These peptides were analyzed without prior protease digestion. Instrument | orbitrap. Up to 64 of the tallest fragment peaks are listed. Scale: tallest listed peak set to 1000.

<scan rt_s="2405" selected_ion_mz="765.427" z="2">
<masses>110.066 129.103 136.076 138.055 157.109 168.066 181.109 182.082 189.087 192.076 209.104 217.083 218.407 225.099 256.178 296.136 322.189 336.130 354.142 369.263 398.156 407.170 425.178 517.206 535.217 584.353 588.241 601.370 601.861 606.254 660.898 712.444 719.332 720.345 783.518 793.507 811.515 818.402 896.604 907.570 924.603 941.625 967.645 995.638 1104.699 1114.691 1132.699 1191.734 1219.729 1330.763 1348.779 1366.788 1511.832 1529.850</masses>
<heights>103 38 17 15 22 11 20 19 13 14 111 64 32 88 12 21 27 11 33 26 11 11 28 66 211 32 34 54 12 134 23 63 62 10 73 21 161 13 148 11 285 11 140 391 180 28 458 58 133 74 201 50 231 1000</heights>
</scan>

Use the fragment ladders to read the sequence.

Precursor neutral mass is 1528.839 Da (m/z 765.427, charge state 2+).

y ladder, starting at 19.018 for water plus a proton, read from the C-terminus:
y1 182.082: +163.064 = Y
y3 398.156: +216.074 = a mass that would fit C + L/I, or D + T, or E + S
y4 535.217: +137.061 = H
y5 606.254: +71.037 = A
y6 719.332: +113.078 = L/I
y7 818.402: +99.070 = V
From the final y ion to the whole peptide (MH+): 711.44 = an unassigned stretch

Reading from the N-terminal end, the b series starts at a proton (1.007):
b2 256.178: +255.171 = a mass that would fit R + V
b3 369.263: +113.085 = L/I
b5 584.353: +215.090 = a mass that would fit N + T, or Q + S
b6 712.444: +128.091 = K
b7 811.515: +99.071 = V
b8 924.603: +113.088 = L/I
b9 995.638: +71.035 = A
b10 1132.699: +137.061 = H
b11 1219.729: +87.030 = S
b12 1348.779: +129.050 = E
The whole peptide (MH+ - H2O) lies 163.06 above the last b ion, matching Y

That gives [gap 255.171]L[gap 215.090]KVLAHSEY; these steps do not settle the rest. Read L as L or I.

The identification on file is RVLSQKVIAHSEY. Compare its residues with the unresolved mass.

- RV: calculated 255.170, observed 255.171
- SQ: calculated 215.091, observed 215.090
Calculated mass 1528.836 Da; observed 1528.839 Da.

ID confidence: confident, 99%
Fragment annotation: immonium Y (136.076), int. AH-CO (181.109), y(1) (182.082), int. SE-CO (189.087), int. AH (209.104), int. SE (217.083), int. HS (225.099), b(2) (256.178), int. AHS (296.136), int. IAH (322.189), int. HSE-H2O (336.130), int. HSE (354.142), b(3) (369.263), y(3) (398.156), int. AHSE (425.178), y(4)-H2O (517.206), y(4) (535.217), b(5) (584.353), y(5)-H2O (588.241), b(11)-H2O 2+ (601.370), b(11)-NH3 2+ (601.861), y(5) (606.254), b(6) (712.444), y(6) (719.332), a(7) (783.518), b(7)-H2O (793.507), b(7) (811.515), y(7) (818.402), a(8) (896.604), b(8)-NH3 (907.570), b(8) (924.603), a(9) (967.645), b(9) (995.638), a(10) (1104.699), b(10)-H2O (1114.691), b(10) (1132.699), a(11) (1191.734), b(11) (1219.729), b(12)-H2O (1330.763), b(12) (1348.779), precursor (1529.850)